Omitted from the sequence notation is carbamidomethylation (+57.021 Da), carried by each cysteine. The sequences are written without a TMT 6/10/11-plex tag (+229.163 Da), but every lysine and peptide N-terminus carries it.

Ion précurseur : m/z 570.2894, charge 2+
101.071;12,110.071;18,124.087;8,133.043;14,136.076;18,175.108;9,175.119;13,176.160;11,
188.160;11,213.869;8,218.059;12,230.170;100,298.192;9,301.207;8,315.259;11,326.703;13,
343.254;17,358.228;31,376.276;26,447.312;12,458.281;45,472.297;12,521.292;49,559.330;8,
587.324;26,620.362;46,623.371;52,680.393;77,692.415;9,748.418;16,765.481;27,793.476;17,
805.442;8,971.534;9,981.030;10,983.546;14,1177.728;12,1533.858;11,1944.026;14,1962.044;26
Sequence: QYVQGCGV
Reliability: 0.98
Monoisotopic mass: 1138.5644 Da
Precursor error: -0.1 ppm
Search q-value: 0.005
Protein: Lysozyme C (LYZ, P61626)
Protein's organism: Homo sapiens
Measured neutral mass: 1138.564 Da
Residues the ladder does not order: G7-V8
Explained peaks: {"101.071": "Imm-Q", "133.043": "Imm-C(cam)", "136.076": "Imm-Y", "175.108": "y2", "230.170": "tag ion", "358.228": "b1", "521.292": "b2", "620.362": "b3", "748.418": "b4", "805.442": "b5"}

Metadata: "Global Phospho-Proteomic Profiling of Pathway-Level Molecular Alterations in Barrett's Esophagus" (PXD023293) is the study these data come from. Sample from Homo sapiens. Sample details: material: esophageal biopsy; multiplexed: Barrett's esophagus, paired adjacent normal and non-Barrett's control biopsies. The proteins had been digested by trypsin. Note that the instrument was Q Exactive HF-X. Fragment m/z values are singly charged equivalents where a charge could be assigned, and as recorded otherwise.